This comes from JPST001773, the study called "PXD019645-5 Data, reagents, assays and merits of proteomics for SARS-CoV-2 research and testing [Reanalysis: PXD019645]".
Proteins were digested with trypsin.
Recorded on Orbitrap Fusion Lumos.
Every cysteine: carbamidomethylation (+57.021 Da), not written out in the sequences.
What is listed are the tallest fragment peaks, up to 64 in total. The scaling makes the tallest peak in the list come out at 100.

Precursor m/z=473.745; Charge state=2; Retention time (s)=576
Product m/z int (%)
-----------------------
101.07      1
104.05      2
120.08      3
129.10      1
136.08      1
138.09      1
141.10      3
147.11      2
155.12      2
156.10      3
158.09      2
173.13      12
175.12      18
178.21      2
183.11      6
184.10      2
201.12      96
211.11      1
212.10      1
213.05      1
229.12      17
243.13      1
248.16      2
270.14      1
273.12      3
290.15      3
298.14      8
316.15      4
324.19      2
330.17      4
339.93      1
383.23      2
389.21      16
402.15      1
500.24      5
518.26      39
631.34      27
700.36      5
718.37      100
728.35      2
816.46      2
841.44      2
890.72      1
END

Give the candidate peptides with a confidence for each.
1. DLSLEVDR, probability 0.99

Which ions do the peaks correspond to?
718.37: y6 | 201.12: a2 | 518.26: y4 | 631.34: y5 | 175.12: y1 | 229.12: b2 | 389.21: y3 | 298.14: b3-H2O | 500.24: y4-H2O | 700.36: y6-H2O | 316.15: b3 | 330.17: int SLE | 273.12: y2-NH3 | 290.15: y2 | 158.09: y1-NH3 | 211.11: b2-H2O | 243.13: int LE

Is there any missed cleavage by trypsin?
No site was missed.

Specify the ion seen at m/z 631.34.
The peak at m/z 631.34 is the ion y5, which here means the last 5 residues (LEVDR), charge 1+.

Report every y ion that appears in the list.
y1, y2, y3, y4, y5 and y6.

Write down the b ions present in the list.
b2 and b3.